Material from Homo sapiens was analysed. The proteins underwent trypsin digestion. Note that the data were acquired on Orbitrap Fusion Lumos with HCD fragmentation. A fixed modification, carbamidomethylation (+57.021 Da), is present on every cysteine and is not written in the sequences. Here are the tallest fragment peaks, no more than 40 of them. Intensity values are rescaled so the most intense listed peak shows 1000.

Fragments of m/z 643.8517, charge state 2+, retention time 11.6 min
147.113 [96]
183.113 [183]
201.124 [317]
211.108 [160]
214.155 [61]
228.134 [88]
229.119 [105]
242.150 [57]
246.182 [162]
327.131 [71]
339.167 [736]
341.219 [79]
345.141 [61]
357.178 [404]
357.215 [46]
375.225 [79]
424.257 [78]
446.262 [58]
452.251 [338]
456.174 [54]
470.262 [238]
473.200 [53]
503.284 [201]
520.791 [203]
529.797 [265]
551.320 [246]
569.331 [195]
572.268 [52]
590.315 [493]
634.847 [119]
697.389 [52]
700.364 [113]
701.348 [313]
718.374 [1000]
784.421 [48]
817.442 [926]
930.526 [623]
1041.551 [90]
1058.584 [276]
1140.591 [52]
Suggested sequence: EVQLVQSGAEVK [confident, 99%]
Elemental formula: C55H95N15O20; Calculated monoisotopic mass: 1285.6878 Da; Error: +0.8 ppm; Intensity explained: 94%; Neutral mass: 1285.689 Da; Residues whose order the peaks leave open: E1-V2
Peak assignments: 147.113 [y1] | 201.124 [a2] | 211.108 [b2-H2O] | 214.155 [internal-QL-CO] | 228.134 [internal-VQ] | 229.119 [b2] | 242.150 [internal-QL] | 246.182 [y2] | 339.167 [b3-H2O] | 341.219 [internal-VQL] | 345.141 [internal-SGAE] | 357.178 [b3] | 357.215 [y3-H2O] | 375.225 [y3] | 446.262 [y4] | 452.251 [b4-H2O] | 470.262 [b4] | 503.284 [y5] | 520.791 [y10-H2O++] | 529.797 [y10++] | 551.320 [b5-H2O] | 569.331 [b5] | 590.315 [y6] | 634.847 [precursor-H2O++] | 697.389 [b6] | 700.364 [y7-H2O] | 701.348 [y7-NH3] | 718.374 [y7] | 784.421 [b7] | 817.442 [y8] | 930.526 [y9] | 1041.551 [y10-NH3] | 1058.584 [y10] | 1140.591 [b11]